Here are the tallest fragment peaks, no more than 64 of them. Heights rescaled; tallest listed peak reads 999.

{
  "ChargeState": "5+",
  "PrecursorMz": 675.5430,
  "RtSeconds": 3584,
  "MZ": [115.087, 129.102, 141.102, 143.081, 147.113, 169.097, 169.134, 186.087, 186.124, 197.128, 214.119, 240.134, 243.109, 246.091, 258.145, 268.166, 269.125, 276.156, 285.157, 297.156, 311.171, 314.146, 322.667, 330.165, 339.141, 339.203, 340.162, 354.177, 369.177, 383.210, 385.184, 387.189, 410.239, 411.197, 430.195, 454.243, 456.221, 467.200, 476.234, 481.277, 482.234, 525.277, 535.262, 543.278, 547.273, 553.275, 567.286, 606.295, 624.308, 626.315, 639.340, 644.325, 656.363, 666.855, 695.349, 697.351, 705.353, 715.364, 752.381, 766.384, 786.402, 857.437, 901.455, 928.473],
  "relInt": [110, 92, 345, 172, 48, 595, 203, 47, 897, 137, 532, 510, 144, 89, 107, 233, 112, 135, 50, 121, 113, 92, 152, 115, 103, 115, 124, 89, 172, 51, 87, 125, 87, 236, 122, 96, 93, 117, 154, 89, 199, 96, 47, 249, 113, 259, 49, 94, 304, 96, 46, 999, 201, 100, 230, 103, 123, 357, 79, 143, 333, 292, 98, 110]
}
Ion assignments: 147.113 = y1 | 276.156 = y2 | 476.234 = y4 | 547.273 = y5 | 644.325 = y6 | 322.667 = y6++ | 715.364 = y7 | 786.402 = y8 | 857.437 = y9 | 928.473 = y10 | 705.353 = y17++ | 214.119 = b2 | 430.195 = b4 | 543.278 = b5 | 656.363 = b6 | 901.455 = b8 | 129.102 = y1-H2O | 258.145 = y2-H2O | 387.189 = y3-H2O | 626.315 = y6-H2O | 697.351 = y7-H2O | 297.156 = b3-H2O | 639.340 = b6-NH3 | 186.124 = a2 | 115.087 = internal AA-CO | 141.102 = internal AP-CO | 143.081 = internal AA | 169.097 = internal AP | 169.134 = internal PV-CO | 186.087 = internal GAG | 197.128 = internal PV | 240.134 = internal AAP | 243.109 = internal GAGG | 246.091 = internal MN | 268.166 = internal APV | 285.157 = internal VGAG | 311.171 = internal AAAP | 330.165 = internal TDL | 339.203 = internal APVA | 354.177 = internal PAAGG | 369.177 = internal PAAE | 410.239 = internal PVAAA | 411.197 = internal PAAGGG | 481.277 = internal PVAAAA
Top hit: NVTDLIMNVGAGGGGGAPVAAAAPAAGGGAAAAAPAAEEK (90%)
Modifications: none | Precursor mass error: +1.6 ppm | Precursor neutral mass: 3372.679 Da

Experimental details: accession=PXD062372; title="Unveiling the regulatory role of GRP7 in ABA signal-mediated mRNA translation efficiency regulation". Source organism: Arabidopsis thaliana. The study examines how abscisic acid signalling regulates mRNA translation efficiency in Arabidopsis through the RNA-binding proteins GRP7 and GRP8. In this proteomics part, FLAG-tagged ribosomal protein eL18 was immunoprecipitated from transgenic seedlings to identify ribosome-associated proteins, with wild-type Col-0 seedlings as the negative control. Digest: trypsin. Fragmentation mode: HCD.